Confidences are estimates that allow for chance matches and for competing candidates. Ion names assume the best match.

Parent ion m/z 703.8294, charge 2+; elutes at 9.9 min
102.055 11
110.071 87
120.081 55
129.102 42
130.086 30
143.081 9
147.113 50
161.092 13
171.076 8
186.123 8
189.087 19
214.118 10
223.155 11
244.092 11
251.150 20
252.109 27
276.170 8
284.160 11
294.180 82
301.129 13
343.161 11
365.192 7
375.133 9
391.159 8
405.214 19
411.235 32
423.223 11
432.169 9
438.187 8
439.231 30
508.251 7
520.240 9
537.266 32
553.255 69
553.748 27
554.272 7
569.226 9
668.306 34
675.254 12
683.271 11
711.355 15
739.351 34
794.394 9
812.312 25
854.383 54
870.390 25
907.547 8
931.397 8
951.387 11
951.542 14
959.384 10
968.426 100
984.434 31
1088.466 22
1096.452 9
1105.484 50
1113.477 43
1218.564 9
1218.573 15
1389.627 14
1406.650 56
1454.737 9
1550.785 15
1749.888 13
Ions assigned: Imm-E at 102.06; Imm-H at 110.07; Imm-F at 120.08; y1-H2O at 129.10; y1-NH3 at 130.09; y1 at 147.11; a2 at 161.09; b2-H2O at 171.08; b2 at 189.09; LH-CO internal at 223.16; NE internal at 244.09; LH internal at 251.15; HN internal at 252.11; y2-H2O at 276.17; b3-H2O at 284.16; y2 at 294.18; NW internal at 301.13; LHN internal at 365.19; MNE internal at 375.13; NEF internal at 391.16; y3-H2O at 405.21; a4 at 411.24; y3 at 423.22; NWM internal at 432.17; HNW internal at 438.19; b4 at 439.23; y4-NH3 at 520.24; y4 at 537.27; HNWM internal at 569.23; y5 at 668.31; a6 at 711.36; b6 at 739.35; y6 at 854.38; b7 at 870.39; y7 at 968.43; b8 at 984.43; y8-NH3 at 1088.47; b9-NH3 at 1096.45; y8 at 1105.48; b9 at 1113.48; y9 at 1218.57; precursor at 1406.65
Putative peptide: STLHNWMNEFK
Probability correct: 99%
Alternative assignments: none
Mods: none | Calculated mass: 1405.6449 Da | Cleavages seen: 9 of 10 | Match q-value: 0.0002 | Measured neutral mass: 1405.644 Da | Stretches of unproven order: S1-T2

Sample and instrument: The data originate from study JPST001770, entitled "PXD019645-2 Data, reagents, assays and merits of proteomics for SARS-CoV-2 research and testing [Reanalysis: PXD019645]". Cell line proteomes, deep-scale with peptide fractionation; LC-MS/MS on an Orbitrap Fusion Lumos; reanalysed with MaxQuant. Digestion protease: trypsin. Spectra were acquired on Orbitrap Fusion Lumos.